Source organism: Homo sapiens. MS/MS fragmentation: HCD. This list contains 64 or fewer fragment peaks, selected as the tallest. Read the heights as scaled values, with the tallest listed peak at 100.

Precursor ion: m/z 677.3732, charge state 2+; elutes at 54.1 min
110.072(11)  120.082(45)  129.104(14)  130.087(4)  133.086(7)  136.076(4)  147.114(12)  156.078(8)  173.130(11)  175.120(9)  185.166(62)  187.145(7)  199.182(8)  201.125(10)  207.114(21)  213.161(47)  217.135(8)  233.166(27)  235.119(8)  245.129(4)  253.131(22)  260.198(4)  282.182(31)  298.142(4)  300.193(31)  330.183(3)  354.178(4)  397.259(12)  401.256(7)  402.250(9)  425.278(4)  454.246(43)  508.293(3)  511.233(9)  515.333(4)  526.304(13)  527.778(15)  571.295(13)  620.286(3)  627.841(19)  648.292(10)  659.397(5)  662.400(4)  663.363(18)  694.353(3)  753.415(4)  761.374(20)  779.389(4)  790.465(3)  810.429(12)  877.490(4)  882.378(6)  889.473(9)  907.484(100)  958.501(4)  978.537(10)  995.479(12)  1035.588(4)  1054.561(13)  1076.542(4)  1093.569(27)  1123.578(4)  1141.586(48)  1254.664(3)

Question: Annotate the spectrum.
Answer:
110.072 imm. H
120.082 imm. F
129.104 y1-H2O
130.087 y1-NH3
147.114 y1
173.130 int LS-CO
185.166 a2
201.125 int LS
213.161 b2
217.135 int FP-CO
245.129 int FP
260.198 y2
282.182 b3-H2O
300.193 b3
397.259 y3
454.246 y7^2
508.293 y4-H2O
511.233 int PFHE
526.304 y4
527.778 y8^2
571.295 y9^2
627.841 y10^2
648.292 int PFHEH
663.363 y5
761.374 int PFHEHL
810.429 y6
889.473 y7-H2O
907.484 y7
1054.561 y8
1076.542 b9-H2O
1123.578 y9-H2O
1141.586 y9
1254.664 y10

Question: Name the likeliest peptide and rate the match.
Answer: VLSFPFHEHLK, probability 0.99

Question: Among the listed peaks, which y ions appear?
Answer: y1, y2, y3, y4, y5, y6, y7, y8, y9 and y10.